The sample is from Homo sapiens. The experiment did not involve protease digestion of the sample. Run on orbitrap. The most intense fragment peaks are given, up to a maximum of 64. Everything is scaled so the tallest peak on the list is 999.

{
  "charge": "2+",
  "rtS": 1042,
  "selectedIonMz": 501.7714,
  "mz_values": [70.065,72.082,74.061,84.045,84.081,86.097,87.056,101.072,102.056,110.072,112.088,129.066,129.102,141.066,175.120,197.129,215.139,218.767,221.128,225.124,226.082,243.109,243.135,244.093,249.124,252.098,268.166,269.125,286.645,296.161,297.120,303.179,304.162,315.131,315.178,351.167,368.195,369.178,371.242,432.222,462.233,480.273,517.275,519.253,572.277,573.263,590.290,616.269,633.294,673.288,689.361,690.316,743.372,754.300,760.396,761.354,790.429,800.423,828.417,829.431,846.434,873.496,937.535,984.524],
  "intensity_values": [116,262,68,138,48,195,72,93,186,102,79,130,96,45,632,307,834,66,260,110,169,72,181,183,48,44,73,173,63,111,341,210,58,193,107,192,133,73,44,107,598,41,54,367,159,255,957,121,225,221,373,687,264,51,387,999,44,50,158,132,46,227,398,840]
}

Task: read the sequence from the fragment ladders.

The precursor ion at m/z 501.7714 carries charge 2+, so its neutral mass is 1001.528 Da.

The y-ion series, read from the C-terminus, with a start of 19.018 (water plus a proton):
y1 175.120: +156.102 = R
y2 304.162: +129.042 = E
y? 517.275: +213.113 = a gap consistent with G + R, or N + V
y? 760.396: +243.121 = a gap consistent with D + K, or R + S
y? 873.496: +113.100 = L/I
The last y ion falls 129.04 short of MH+, which corresponds to E

For the b series, read from the N-terminus and start from a proton (1.007):
b2 243.135: +242.128 = a gap consistent with E + L/I, or K + N
b? 828.417: +585.282 = an unread stretch
Remaining mass between the last b ion and MH+ - H2O: 156.11 = R

Sequence with mass gaps: EL[243.121 Da][213.113 Da]ER. I and L are not distinguished.

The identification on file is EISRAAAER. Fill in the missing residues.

SR accounts for the 243.121 gap (calc. 243.133).
AAA accounts for the 213.113 gap (calc. 213.111).
Calculated mass 1001.525 Da; observed 1001.528 Da.

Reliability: probable
Ions assigned:
175.120: y1
304.162: y2
517.275: y5
760.396: y7
873.496: y8
243.135: b2
828.417: b8
743.372: y7-17
225.124: b2-18
102.056: a1
215.139: a2
315.178: int SRA
84.045: imm. E-18
86.097: imm. L/I
112.088: imm. R-17